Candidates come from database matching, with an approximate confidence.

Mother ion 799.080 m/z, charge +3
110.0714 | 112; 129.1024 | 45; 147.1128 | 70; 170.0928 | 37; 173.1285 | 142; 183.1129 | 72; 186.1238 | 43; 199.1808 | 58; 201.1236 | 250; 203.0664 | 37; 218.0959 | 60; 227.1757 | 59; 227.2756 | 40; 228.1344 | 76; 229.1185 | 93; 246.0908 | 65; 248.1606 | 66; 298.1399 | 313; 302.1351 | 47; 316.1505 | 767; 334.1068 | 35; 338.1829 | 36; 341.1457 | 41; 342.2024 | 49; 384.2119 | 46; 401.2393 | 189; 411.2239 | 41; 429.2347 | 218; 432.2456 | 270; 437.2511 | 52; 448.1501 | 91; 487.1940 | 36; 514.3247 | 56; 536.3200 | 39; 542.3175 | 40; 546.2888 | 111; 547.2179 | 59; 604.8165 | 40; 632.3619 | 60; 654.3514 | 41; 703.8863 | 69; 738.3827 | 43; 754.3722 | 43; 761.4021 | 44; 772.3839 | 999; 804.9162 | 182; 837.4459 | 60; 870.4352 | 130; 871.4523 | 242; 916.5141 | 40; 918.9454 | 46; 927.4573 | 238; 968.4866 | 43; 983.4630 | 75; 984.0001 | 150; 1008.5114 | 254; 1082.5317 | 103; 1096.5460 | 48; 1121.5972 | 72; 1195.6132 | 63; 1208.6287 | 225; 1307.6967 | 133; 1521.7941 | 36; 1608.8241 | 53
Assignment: LSDLLNMSDVVSLHVPENPSTK (0.99)
Modified residues: none | Chemical formula: C103H171N27O36S | Monoisotopic mass: 2394.2101 Da | Explained intensity: 89% | Backbone bonds with an ion: 18 of 21 | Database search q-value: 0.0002 | Observed mass: 2394.218 Da | Residues the ladder does not order: L1-S2, P16-E17, P19-S20
What each peak is: y1 +K = 147.1128, y2 +T = 248.1606, y4 +PS = 432.2456, y5 +N = 546.2888, y7 +PE = 772.3839, y8 +V = 871.4523, y9 +H = 1008.5114, y10 +L = 1121.5972, y11 +S = 1208.6287, y11^2 = 604.8165, y12 +V = 1307.6967, y12^2 = 654.3514, y13^2 +V = 703.8863, y14 +D = 1521.7941, y14^2 = 761.4021, y15 +S = 1608.8241, y15^2 = 804.9162, y16^2 +M = 870.4352, y17^2 +N = 927.4573, y18^2 +L = 984.0001, b2 +LS = 201.1236, b3 +D = 316.1505, b4 +L = 429.2347, b5 +L = 542.3175, y1-H2O = 129.1024, y7-H2O = 754.3722, y17-NH3^2 = 918.9454, b2-H2O = 183.1129, b3-H2O = 298.1399, b4-H2O = 411.2239, a2 = 173.1285, a4 = 401.2393, a5 = 514.3247, internal LL-CO = 199.1808, internal SD = 203.0664, internal NM-CO = 218.0959, internal LL = 227.1757, internal LN = 228.1344, internal DL = 229.1185, internal NM = 246.0908, internal SDV = 302.1351, internal MSD = 334.1068, internal SLH = 338.1829, internal PEN = 341.1457, internal DLL = 342.2024, internal VSLH = 437.2511, internal NMSD = 448.1501, immonium H = 110.0714

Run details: Enzymatic digestion was performed using trypsin. Fragmentation was carried out by HCD.